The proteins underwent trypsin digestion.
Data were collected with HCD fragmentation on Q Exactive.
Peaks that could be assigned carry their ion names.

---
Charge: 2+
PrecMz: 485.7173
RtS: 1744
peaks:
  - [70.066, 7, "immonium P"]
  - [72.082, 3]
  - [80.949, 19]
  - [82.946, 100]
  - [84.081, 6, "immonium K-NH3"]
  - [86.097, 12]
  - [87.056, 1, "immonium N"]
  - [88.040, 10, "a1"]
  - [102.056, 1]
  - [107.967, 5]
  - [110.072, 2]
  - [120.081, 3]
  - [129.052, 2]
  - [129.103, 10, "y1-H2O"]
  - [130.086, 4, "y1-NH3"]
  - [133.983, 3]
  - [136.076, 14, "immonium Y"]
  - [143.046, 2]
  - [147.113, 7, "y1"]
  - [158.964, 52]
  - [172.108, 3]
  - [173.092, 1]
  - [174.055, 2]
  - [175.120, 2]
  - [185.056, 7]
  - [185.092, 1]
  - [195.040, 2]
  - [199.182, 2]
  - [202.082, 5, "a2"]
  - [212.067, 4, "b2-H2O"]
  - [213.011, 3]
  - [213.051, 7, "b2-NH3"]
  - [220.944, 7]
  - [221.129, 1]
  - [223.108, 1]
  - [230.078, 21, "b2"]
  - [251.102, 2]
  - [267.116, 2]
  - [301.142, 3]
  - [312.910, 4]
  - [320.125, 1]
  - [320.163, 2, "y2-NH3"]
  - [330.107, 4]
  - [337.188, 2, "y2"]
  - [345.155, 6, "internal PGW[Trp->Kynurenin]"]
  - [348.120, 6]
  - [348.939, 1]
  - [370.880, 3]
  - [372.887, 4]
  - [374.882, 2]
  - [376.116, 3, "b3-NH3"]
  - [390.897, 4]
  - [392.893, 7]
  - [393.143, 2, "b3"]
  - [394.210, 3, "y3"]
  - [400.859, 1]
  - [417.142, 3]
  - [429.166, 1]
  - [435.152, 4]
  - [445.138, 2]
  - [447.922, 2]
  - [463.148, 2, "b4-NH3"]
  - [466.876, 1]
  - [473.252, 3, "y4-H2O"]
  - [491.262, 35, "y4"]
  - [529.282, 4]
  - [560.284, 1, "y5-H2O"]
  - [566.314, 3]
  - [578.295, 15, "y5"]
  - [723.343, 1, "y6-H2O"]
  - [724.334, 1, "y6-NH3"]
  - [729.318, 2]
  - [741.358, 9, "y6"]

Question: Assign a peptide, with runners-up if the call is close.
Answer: DNYSPGW[Trp->Kynurenin]K (prob. 0.90)

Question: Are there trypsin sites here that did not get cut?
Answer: None.

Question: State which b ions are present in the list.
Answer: b2 and b3.